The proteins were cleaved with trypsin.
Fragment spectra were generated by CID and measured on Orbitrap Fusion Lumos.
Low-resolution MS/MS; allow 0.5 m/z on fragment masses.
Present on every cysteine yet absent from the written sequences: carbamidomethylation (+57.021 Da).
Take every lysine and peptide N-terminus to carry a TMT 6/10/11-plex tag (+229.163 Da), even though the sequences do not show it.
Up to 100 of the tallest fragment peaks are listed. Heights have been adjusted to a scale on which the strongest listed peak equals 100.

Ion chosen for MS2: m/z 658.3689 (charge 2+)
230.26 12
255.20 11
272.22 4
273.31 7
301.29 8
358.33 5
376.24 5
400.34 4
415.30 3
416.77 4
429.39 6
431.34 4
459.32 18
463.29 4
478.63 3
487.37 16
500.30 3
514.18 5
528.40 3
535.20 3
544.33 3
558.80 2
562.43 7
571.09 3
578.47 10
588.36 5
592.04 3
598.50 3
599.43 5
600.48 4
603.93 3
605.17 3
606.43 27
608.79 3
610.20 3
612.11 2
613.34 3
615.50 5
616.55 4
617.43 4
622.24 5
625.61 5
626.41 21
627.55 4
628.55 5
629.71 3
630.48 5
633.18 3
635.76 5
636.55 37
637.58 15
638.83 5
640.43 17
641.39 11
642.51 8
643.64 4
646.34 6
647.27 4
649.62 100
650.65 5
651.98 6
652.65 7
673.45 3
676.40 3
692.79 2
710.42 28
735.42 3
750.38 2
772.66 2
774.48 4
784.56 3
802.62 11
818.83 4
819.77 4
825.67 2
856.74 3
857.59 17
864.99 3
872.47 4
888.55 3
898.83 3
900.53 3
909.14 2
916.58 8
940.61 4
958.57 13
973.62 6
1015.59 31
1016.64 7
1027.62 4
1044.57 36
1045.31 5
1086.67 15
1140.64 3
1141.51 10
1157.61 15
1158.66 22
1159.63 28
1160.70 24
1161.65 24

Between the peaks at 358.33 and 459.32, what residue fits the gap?
Subtraction gives 100.99, which matches the residue mass of threonine (T) (101.05).

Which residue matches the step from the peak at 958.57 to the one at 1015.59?
Taking the difference yields 57.02, in agreement with glycine (G), residue mass 57.02.

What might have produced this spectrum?
AGTFPVNGAPR
Estimated confidence: 0.99

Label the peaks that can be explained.
y2+ at 272.22 | y4+ at 400.34 | y6+ at 613.34 | y7+ at 710.42 | y8+ at 857.59 | y9+ at 958.57 | y10+ at 1015.59 | b1+ at 301.29 | b2+ at 358.33 | b3+ at 459.32 | b4+ at 606.43 | b6+ at 802.62 | b7+ at 916.58 | b8+ at 973.62 | b9+ at 1044.57 | y2-NH3+ at 255.20 | y9-H2O+ at 940.61 | b4-H2O+ at 588.36 | b6-H2O+ at 784.56 | b9-NH3+ at 1027.62 | a1+ at 273.31 | a3+ at 431.34 | a4+ at 578.47 | precursor-H2O++ at 649.62

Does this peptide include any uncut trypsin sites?
Missed cleavages: none.

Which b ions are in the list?
b1, b2, b3, b4, b6, b7, b8 and b9.